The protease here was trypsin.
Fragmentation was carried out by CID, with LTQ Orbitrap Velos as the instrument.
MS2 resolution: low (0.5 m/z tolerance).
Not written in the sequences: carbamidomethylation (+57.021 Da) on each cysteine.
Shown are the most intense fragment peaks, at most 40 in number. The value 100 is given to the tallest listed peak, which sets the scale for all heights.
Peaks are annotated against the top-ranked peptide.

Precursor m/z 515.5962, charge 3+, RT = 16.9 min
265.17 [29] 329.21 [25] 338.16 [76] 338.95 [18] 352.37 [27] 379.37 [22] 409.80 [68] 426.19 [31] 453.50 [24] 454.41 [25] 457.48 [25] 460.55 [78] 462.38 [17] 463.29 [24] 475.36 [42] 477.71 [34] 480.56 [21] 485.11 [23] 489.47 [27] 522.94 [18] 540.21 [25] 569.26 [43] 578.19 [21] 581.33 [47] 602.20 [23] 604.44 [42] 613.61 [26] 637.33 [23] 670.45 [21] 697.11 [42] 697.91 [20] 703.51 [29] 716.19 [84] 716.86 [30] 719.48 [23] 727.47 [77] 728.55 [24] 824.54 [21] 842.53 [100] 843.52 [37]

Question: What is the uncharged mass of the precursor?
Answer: It is 1543.767 Da, since (m/z − 1.00728) × 3 gives that value.

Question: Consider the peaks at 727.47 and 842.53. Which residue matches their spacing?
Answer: Taking the difference yields 115.06, in agreement with aspartate (D), residue mass 115.03.

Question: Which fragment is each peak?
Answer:
454.41	y4
569.26	y5 +D
670.45	y6 +T
727.47	y7 +G
842.53	y8 +D
460.55	y13^3
475.36	b4
604.44	b5 +E
703.51	b6 +V
352.37	b6^2
409.80	b7^2 +D
462.38	y9-18^2
728.55	y7+i
843.52	y8+i

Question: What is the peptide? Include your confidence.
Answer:
  R[Label:13C(6)15N(4)]K[Label:13C(6)15N(2)]GDEVDGTDEVAK[Label:13C(6)15N(2)]	almost certain, 99%

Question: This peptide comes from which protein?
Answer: Poly [ADP-ribose] polymerase 1 (Parp1, P11103), residues 208 to 221.

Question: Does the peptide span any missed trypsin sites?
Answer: Missed cleavages: none.

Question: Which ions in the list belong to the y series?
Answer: y4, y5, y6, y7, y8 and y13.

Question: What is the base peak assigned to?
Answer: m/z 842.53 is due to y8, that is, the last 8 residues (DGTDEVAK), charge 1+.